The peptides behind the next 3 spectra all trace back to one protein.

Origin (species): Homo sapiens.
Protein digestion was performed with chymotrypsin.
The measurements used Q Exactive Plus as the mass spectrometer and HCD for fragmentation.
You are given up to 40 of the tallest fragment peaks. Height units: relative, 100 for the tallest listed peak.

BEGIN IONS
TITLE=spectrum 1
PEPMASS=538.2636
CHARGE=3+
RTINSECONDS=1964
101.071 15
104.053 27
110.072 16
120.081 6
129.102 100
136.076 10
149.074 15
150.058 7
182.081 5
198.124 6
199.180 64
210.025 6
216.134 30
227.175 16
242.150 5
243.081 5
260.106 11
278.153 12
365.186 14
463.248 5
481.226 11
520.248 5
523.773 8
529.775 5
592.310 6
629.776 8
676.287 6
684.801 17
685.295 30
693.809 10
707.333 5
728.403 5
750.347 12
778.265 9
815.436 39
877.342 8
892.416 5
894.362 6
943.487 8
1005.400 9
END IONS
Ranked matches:
1. LLQNDHNADVQSKM | 99%
Peak identities: 150.058 (y1), 278.153 (y2), 365.186 (y3), 592.310 (y5), 707.333 (y6), 892.416 (y8), 629.776 (y11++), 693.809 (y12++), 750.347 (y13++), 227.175 (b2), 684.801 (y12-H2O++), 685.295 (y12-NH3++), 199.180 (a2), 198.124 (int. SK-H2O), 216.134 (int. SK), 242.150 (int. LQ), 101.071 (Imm-Q), 104.053 (Imm-M), 110.072 (Imm-H)

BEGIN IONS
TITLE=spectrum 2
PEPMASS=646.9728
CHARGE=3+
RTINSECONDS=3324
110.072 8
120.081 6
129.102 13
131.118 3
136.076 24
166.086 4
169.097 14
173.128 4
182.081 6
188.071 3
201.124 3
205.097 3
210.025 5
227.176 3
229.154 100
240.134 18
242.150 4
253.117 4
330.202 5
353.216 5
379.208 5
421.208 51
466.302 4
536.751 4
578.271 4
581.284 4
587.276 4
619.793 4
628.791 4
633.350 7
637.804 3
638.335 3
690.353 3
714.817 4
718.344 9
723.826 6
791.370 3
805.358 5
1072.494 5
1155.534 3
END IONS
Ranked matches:
1. LQHMAHPDAATTN(+0.98)GYTPL | 95%
Peak identities: 229.154 (y2), 330.202 (y3), 242.150 (b2), 379.208 (b3), 581.284 (b5), 718.344 (b6), 1072.494 (b10), 536.751 (b10++), 587.276 (b11++), 637.804 (b12++), 723.826 (b14++), 805.358 (b15++), 1155.534 (b11-H2O), 578.271 (b11-H2O++), 628.791 (b12-H2O++), 714.817 (b14-H2O++), 690.353 (a6), 110.072 (Imm-H), 136.076 (Imm-Y)

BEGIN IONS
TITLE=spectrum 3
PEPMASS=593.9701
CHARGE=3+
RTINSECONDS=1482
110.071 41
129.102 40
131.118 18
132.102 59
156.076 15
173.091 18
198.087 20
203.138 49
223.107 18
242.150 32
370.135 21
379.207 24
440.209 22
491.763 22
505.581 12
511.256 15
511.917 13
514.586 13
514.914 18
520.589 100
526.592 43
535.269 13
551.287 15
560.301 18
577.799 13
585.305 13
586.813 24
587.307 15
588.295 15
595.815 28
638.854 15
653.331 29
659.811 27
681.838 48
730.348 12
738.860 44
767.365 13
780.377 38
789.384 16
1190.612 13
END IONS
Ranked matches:
1. LQHGAKPNATTAN(+0.98)GNTAL | 95%
Peak identities: 132.102 (y1), 203.138 (y2), 242.150 (b2), 379.207 (b3), 560.301 (b11++), 1190.612 (b12), 595.815 (b12++), 653.331 (b13++), 681.838 (b14++), 738.860 (b15++), 789.384 (b16++), 551.287 (b11-H2O++), 586.813 (b12-H2O++), 587.307 (b12-NH3++), 730.348 (b15-NH3++), 780.377 (b16-H2O++), 588.295 (p-NH3+++), 173.091 (int. AT), 110.071 (Imm-H)

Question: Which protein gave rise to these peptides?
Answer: Ankyrin-2 (ANK2, Q01484).